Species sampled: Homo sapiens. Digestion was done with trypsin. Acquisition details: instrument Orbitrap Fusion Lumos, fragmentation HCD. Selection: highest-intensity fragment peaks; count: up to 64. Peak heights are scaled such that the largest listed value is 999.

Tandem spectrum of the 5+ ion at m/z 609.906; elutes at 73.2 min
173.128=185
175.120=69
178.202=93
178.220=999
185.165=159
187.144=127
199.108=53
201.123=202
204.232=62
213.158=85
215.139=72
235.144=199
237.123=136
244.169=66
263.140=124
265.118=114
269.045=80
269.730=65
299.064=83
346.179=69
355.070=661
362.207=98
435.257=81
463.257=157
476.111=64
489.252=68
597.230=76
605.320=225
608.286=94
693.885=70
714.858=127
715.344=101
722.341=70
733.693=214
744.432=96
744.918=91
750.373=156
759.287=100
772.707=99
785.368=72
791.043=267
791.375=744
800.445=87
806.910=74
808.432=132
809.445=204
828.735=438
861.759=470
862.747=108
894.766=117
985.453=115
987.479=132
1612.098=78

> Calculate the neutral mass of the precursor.
A neutral mass of 3044.494 Da follows from (m/z − 1.00728) × 5.

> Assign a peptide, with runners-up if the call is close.
VTYVVIGDGRDEEIAAK(+114.04)QHNMPFWR
Estimated probability: 99%
Other possibilities: -

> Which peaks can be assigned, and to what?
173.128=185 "a2"
175.120=69 "y1"
178.202=93 "unassigned"
178.220=999 "unassigned"
185.165=159 "unassigned"
187.144=127 "unassigned"
199.108=53 "unassigned"
201.123=202 "b2"
204.232=62 "unassigned"
213.158=85 "unassigned"
215.139=72 "unassigned"
235.144=199 "unassigned"
237.123=136 "unassigned"
244.169=66 "unassigned"
263.140=124 "unassigned"
265.118=114 "unassigned"
269.045=80 "unassigned"
269.730=65 "unassigned"
299.064=83 "unassigned"
346.179=69 "b3-H2O"
355.070=661 "unassigned"
362.207=98 "int. YVV"
435.257=81 "unassigned"
463.257=157 "b4"
476.111=64 "unassigned"
489.252=68 "unassigned"
597.230=76 "unassigned"
605.320=225 "y4"
608.286=94 "unassigned"
693.885=70 "unassigned"
714.858=127 "y10++"
715.344=101 "unassigned"
722.341=70 "unassigned"
733.693=214 "y17+++"
744.432=96 "unassigned"
744.918=91 "unassigned"
750.373=156 "y11++"
759.287=100 "unassigned"
772.707=99 "unassigned"
785.368=72 "unassigned"
791.043=267 "y19+++"
791.375=744 "y19+++ iso1"
800.445=87 "unassigned"
806.910=74 "y12++"
808.432=132 "unassigned"
809.445=204 "unassigned"
828.735=438 "y20+++"
861.759=470 "y21+++"
862.747=108 "unassigned"
894.766=117 "unassigned"
985.453=115 "unassigned"
987.479=132 "y7"
1612.098=78 "unassigned"

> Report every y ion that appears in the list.
y1, y4, y7, y10, y11, y12, y17, y19, y20 and y21.